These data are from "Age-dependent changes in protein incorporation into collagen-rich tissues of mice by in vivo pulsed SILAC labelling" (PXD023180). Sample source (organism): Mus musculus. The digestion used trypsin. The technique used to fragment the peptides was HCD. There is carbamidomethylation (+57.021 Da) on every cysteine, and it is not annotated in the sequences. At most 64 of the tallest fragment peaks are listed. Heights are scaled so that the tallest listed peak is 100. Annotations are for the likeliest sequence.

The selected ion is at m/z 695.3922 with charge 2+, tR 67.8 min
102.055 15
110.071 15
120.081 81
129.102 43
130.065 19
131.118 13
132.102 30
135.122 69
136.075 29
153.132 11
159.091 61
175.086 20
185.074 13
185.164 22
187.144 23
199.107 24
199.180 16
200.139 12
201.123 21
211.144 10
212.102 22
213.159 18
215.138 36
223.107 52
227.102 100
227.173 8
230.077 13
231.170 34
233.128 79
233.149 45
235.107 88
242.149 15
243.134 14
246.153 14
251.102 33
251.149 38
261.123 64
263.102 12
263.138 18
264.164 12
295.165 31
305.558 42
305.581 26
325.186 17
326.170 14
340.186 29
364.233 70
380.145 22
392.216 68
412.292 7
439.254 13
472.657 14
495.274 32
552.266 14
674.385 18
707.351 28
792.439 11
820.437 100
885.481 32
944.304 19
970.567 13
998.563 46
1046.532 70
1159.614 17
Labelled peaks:
ion	m/z
y1 +L	132.102
y2 +V	231.170
b2 +IH	251.149
b3 +I	364.233
b4 +M	495.274
b6 +PD	707.351
b7 +I	820.437
b9 +PE	1046.532
b10 +I	1159.614
y2-H2O	213.159
a7	792.439
int. PDI	326.170
int. IPE	340.186
int. PEIV	439.254
int. PDIPE	552.266
immonium E	102.055
immonium H	110.071
Interpretation: IHIMPDIPEIVL (0.99)
Bond coverage: 8 of 11; Measured neutral mass: 1388.770 Da; Specificity: one end was not made by the enzyme; Order taken from the database: I1-H2, P5-D6, P8-E9